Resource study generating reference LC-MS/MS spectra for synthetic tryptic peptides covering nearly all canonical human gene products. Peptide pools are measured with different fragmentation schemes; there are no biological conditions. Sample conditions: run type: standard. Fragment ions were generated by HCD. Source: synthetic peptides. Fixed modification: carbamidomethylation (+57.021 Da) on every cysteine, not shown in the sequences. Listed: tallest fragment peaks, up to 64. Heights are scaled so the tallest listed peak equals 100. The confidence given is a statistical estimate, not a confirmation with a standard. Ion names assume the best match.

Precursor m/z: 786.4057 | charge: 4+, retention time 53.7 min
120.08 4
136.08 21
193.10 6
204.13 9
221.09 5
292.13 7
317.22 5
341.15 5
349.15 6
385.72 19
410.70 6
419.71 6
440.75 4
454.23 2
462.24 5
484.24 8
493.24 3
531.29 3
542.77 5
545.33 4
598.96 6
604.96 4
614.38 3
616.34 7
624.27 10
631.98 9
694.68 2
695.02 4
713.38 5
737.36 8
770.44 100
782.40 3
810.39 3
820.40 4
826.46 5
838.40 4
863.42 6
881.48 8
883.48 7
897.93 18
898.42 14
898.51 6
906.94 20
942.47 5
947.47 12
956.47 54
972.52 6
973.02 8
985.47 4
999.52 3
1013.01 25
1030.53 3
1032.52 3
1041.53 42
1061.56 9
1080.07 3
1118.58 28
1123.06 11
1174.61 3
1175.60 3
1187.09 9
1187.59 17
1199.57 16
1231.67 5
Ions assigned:
| m/z | ion |
|---|---|
| 204.13 | y2 |
| 317.22 | y3 |
| 545.33 | y5 |
| 770.44 | y7 |
| 385.72 | y7++ |
| 1061.56 | y9 |
| 531.29 | y9++ |
| 1118.58 | y10 |
| 1231.67 | y11 |
| 616.34 | y11++ |
| 972.52 | y17++ |
| 624.27 | b6 |
| 737.36 | b7 |
| 838.40 | b8 |
| 419.71 | b8++ |
| 985.47 | b9 |
| 493.24 | b9++ |
| 542.77 | b10++ |
| 1199.57 | b11 |
| 863.42 | b15++ |
| 906.94 | b16++ |
| 604.96 | b16+++ |
| 956.47 | b17++ |
| 1013.01 | b18++ |
| 1041.53 | b19++ |
| 694.68 | b19+++ |
| 1123.06 | b20++ |
| 1187.09 | b21++ |
| 881.48 | y8-NH3 |
| 440.75 | y8-H2O++ |
| 820.40 | b8-H2O |
| 410.70 | b8-H2O++ |
| 484.24 | b9-H2O++ |
| 897.93 | b16-H2O++ |
| 898.42 | b16-NH3++ |
| 947.47 | b17-H2O++ |
| 1032.52 | b19-H2O++ |
| 193.10 | int. GY-CO |
| 221.09 | int. GY |
| 292.13 | int. YQ |
| 341.15 | int. PQD |
| 349.15 | int. GYQ |
| 454.23 | int. PQDL |
| 462.24 | int. IGYQ |
| 713.38 | int. PRCISV |
| 120.08 | imm F |
| 136.08 | imm Y |
| 695.02 | b19+++ M+1 |
| 973.02 | y17++ M+1 |
| 1187.59 | b21++ M+1 |
Putative peptide: HNSDGIITFVDPRCISVIGYQPQDLLGK (99%)
Calculated monoisotopic mass: 3141.5917 Da | Mass error: +0.6 ppm | Explained intensity: 91% | Cleavages seen: 16 of 27 | Precursor neutral mass: 3141.594 Da